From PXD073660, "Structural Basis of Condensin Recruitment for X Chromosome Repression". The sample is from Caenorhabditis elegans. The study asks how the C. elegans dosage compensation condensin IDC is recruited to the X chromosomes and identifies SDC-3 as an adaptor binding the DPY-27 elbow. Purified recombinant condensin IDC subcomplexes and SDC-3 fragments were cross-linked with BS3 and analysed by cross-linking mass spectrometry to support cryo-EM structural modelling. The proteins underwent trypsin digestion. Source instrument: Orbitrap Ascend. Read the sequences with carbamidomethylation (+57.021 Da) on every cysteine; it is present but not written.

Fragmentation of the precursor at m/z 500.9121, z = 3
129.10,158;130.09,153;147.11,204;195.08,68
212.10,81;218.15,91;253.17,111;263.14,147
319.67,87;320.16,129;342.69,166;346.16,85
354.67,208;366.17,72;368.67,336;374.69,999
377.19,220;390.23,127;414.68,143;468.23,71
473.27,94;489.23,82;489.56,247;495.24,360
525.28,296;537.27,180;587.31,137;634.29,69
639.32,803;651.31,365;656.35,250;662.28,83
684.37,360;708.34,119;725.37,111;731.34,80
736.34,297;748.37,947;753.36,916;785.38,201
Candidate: [+26.0157]-IRNDNNPNM[+15.9949]SGVK, low
Peaks accounted for: [(147.11, "y1"), (390.23, "y4"), (537.27, "y5"), (651.31, "y6"), (748.37, "y7"), (374.69, "y7^2+"), (525.28, "b4"), (263.14, "b4^2+"), (639.32, "b5"), (320.16, "b5^2+"), (753.36, "b6"), (377.19, "b6^2+"), (129.10, "y1-18"), (130.09, "y1-17"), (473.27, "y5-64"), (587.31, "y6-64"), (634.29, "y6-17"), (684.37, "y7-64"), (731.34, "y7-17"), (342.69, "y7-64^2+"), (366.17, "y7-17^2+"), (736.34, "b6-17"), (368.67, "b6-17^2+"), (725.37, "a6"), (495.24, "parent-17^3+"), (212.10, "internal NP")]